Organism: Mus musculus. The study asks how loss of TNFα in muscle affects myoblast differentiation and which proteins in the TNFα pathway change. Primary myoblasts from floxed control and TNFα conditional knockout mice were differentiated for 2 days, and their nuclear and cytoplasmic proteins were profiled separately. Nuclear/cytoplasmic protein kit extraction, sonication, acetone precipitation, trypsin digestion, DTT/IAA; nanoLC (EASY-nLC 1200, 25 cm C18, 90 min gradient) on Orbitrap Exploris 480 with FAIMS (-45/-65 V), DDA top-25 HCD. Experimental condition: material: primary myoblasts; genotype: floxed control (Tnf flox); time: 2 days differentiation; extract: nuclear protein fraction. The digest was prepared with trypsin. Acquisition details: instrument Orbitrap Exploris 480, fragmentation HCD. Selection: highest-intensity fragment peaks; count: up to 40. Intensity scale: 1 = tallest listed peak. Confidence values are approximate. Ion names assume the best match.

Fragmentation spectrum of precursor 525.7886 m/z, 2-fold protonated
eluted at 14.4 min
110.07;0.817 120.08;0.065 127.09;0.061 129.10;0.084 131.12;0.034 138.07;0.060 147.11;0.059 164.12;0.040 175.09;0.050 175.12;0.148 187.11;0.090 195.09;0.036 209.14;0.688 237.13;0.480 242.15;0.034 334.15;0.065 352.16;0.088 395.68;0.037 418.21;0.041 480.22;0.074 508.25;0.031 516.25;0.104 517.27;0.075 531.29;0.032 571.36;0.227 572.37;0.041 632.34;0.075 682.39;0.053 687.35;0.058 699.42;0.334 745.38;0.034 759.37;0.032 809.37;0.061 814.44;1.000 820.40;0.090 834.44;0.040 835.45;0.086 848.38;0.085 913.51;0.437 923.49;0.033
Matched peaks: 814.44: y7, 110.07: imm. H, 209.14: a2, 237.13: b2, 913.51: y8, 699.42: y6, 571.36: y5, 175.12: y1, 187.11: internal SV, 352.16: b3, 517.27: prec-NH3^2+, 480.22: b4, 334.15: b3-H2O, 682.39: y6-NH3, 759.37: b7-H2O
Sequence: HVDQPLSVR
Confidence: confident
Modifications: none | Error: +0.8 ppm | Bonds covered: 5 of 8 | Organism: Mus musculus | Order not fixed by the main ion series: P5-V8